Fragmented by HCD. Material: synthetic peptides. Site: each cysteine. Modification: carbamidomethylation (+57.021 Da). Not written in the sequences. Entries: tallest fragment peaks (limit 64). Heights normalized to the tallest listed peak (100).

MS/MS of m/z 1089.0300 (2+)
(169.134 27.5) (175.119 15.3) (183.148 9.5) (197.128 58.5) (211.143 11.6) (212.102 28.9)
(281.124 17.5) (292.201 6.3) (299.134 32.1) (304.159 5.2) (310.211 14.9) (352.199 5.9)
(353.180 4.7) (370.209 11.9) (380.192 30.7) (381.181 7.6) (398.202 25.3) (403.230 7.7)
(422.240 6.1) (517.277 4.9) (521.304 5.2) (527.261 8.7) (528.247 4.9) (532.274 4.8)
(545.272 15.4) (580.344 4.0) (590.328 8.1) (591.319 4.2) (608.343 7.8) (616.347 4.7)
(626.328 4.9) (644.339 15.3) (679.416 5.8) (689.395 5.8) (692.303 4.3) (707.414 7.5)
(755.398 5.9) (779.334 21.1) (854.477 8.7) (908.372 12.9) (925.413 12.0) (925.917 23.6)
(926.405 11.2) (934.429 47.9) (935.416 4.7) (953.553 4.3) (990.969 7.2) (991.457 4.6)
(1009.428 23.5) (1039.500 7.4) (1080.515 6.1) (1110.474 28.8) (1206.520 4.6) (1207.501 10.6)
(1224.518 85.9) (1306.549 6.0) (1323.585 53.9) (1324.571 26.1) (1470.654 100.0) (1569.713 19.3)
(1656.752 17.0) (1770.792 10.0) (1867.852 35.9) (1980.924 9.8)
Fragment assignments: 175.119 = y1, 304.159 = y2, 403.230 = y3, 532.274 = y4, 692.303 = y5, 779.334 = y6, 908.372 = y7, 1009.428 = y8, 1110.474 = y9, 1224.518 = y10, 1323.585 = y11, 1470.654 = y12, 1569.713 = y13, 1656.752 = y14, 1770.792 = y15, 1867.852 = y16, 934.429 = y16(2+), 1980.924 = y17, 990.969 = y17(2+), 1039.500 = y18(2+), 197.128 = b2, 310.211 = b3, 521.304 = b5, 608.343 = b6, 707.414 = b7, 854.477 = b8, 953.553 = b9, 1206.520 = y10-H2O, 1207.501 = y10-NH3, 1306.549 = y11-NH3, 925.413 = y16-H2O(2+), 925.917 = y16-NH3(2+), 292.201 = b3-H2O, 590.328 = b6-H2O, 591.319 = b6-NH3, 689.395 = b7-H2O, 169.134 = a2, 580.344 = a6, 679.416 = a7, 1080.515 = precursor-NH3(2+), 183.148 = internal-PL-CO, 211.143 = internal-PL, 212.102 = internal-PN, 281.124 = internal-PNS-H2O, 299.134 = internal-PNS, 398.202 = internal-PNSV, 422.240 = internal-PLPN, 545.272 = internal-PNSVF, 644.339 = internal-PNSVFV
Likeliest peptide: VPLPNSVFVNTTESCEVER
How sure: 0.99
Alternative assignments: nothing close
Mods: only the fixed ones
Formula: C93H149N25O33S
Calculated monoisotopic mass: 2176.0470 Da
Mass error: -0.7 ppm
Explained intensity: 87%
Backbone bonds with an ion: 18 of 18
Precursor neutral mass: 2176.045 Da